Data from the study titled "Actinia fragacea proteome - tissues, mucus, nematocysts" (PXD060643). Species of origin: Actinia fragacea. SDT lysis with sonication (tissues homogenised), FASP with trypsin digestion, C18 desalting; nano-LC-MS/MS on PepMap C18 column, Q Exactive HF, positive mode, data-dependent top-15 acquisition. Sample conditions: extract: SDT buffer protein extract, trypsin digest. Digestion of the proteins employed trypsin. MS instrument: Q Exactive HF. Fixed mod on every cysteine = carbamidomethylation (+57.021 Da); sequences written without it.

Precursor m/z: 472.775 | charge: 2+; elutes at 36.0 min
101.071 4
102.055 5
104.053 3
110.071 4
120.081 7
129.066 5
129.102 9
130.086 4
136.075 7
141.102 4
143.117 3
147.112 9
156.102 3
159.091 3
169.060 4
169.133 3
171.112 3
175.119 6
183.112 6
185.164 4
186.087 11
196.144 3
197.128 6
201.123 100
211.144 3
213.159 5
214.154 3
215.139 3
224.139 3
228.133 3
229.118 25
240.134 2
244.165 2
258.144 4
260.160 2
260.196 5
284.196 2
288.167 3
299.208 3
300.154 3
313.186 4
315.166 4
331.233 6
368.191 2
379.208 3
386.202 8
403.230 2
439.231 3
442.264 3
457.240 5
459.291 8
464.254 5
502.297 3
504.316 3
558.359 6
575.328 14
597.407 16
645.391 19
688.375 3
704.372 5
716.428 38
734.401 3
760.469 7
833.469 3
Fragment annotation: {"147.112": "y1+ +K", "260.196": "y2+ +L", "331.233": "y3+ +A", "459.291": "y4+ +Q", "558.359": "y5+ +V", "645.391": "y6+ +S", "716.428": "y7+ +A", "229.118": "b2+ +DL", "300.154": "b3+ +A", "129.102": "y1-H2O+", "130.086": "y1-NH3+", "442.264": "y4-NH3+", "201.123": "a2+", "464.254": "prec-NH3++", "228.133": "internal-VQ", "240.134": "internal-ASV-H2O", "258.144": "internal-ASV", "313.186": "internal-QAL", "315.166": "internal-SVQ", "386.202": "internal-ASVQ", "101.071": "immonium Q"}
Match: DLASVQALK [99%]
Elemental formula: C41H73N11O14
Monoisotopic mass: 943.5338 Da
Intensity explained: 59%
Bond coverage: 7 of 8
Observed mass: 943.535 Da
Stretches of unproven order: D1-L2